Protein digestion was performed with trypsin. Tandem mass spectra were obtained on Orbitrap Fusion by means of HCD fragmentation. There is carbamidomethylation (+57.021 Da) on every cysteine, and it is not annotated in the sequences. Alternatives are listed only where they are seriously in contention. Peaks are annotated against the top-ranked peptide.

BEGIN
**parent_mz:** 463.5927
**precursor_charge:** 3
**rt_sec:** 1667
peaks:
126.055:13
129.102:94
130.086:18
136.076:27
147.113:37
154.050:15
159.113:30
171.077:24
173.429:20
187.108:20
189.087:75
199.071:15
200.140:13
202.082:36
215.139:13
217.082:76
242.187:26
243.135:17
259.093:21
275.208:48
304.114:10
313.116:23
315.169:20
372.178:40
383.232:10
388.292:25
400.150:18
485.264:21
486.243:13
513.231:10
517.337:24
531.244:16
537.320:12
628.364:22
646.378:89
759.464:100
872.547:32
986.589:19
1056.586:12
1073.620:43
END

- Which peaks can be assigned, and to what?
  [(147.113, "y1"), (275.208, "y2"), (388.292, "y3"), (517.337, "y4"), (646.378, "y5"), (759.464, "y6"), (872.547, "y7"), (986.589, "y8"), (1073.620, "y9"), (537.320, "y9++"), (187.108, "b2"), (129.102, "y1-H2O"), (130.086, "y1-NH3"), (628.364, "y5-H2O"), (1056.586, "y9-NH3"), (159.113, "a2"), (189.087, "int(SE-CO)"), (199.071, "int(SE-H2O)"), (202.082, "int(SN)"), (215.139, "int(LE-CO)"), (217.082, "int(SE)"), (242.187, "int(LK)"), (243.135, "int(LE)"), (259.093, "int(EE)"), (304.114, "int(SES)"), (315.169, "int(SNL)"), (372.178, "int(LEE)"), (485.264, "int(LLEE)")]

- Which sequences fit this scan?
  VSESNLLEELKK
P(correct): 0.95
Other contenders: VSENSLLEELKK, probability 0.05